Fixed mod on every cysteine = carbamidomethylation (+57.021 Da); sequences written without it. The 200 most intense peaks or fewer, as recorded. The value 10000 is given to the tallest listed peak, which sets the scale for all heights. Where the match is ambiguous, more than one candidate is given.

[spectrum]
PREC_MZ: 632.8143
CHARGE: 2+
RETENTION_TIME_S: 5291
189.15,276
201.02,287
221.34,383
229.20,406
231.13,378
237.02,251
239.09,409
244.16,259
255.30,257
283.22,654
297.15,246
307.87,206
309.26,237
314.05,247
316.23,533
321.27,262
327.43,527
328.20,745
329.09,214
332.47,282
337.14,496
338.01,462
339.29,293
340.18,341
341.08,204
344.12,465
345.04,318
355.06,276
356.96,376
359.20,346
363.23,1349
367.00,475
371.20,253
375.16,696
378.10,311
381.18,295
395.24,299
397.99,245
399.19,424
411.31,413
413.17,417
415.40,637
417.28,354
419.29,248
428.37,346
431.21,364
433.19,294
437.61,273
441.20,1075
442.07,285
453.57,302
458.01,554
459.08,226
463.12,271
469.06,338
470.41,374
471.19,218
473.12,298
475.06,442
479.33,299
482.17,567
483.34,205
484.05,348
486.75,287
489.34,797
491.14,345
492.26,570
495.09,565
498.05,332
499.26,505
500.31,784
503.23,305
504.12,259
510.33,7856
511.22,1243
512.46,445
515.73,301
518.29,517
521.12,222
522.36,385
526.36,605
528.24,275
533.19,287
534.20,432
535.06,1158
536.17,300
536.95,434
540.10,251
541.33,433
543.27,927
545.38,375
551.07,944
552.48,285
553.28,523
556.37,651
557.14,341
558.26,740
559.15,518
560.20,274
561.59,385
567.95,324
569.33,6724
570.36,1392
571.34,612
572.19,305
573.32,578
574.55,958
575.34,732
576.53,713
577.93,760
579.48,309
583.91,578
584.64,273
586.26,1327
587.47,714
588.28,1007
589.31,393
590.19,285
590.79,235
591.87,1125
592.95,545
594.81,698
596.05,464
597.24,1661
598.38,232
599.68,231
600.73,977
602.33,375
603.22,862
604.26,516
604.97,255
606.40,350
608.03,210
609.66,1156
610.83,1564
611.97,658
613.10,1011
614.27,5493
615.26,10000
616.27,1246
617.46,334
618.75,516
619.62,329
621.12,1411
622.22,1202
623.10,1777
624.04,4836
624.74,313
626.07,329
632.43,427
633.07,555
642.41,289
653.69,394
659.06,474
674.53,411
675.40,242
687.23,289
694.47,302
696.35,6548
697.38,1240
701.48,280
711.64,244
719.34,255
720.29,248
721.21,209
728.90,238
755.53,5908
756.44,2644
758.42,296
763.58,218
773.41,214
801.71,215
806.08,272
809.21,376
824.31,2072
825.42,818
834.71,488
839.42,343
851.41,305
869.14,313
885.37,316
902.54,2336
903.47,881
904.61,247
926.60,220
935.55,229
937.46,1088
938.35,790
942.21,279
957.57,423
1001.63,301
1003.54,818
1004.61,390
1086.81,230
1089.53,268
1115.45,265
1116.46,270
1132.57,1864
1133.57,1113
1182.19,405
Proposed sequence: EVVLQWFTEN 99%
Mods: none
Formula: C59H85N13O18
Calculated mass: 1263.6136 Da
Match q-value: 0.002
Protein: Aminopeptidase N (ANPEP, P15144)
Position in protein: 956-965
Protein's organism: Homo sapiens
Precursor neutral mass: 1263.614 Da
Order not shown by the fragments: E1-V2
Peak labels: 229.20 [b(2)], 328.20 [b(3)], 363.23 [y(3)], 441.20 [b(4)], 442.07 [b(4) M+1], 510.33 [y(4)], 511.22 [y(4) M+1], 569.33 [b(5)], 570.36 [b(5) M+1], 624.04 [parent-H2O 2+], 696.35 [y(5)], 697.38 [y(5) M+1], 755.53 [b(6)], 756.44 [b(6) M+1], 824.31 [y(6)], 825.42 [y(6) M+1], 902.54 [b(7)], 903.47 [b(7) M+1], 937.46 [y(7)], 938.35 [y(7) M+1], 1003.54 [b(8)], 1004.61 [b(8) M+1], 1132.57 [b(9)], 1133.57 [b(9) M+1]

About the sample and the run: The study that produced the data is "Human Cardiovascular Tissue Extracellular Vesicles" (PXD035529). The sample: organism: Homo sapiens; material: aortic valve tissue extracellular vesicles. The peptides result from digestion with trypsin. Run on Orbitrap Fusion Lumos, fragmented with CID. Low-resolution MS/MS; allow 0.5 m/z on fragment masses.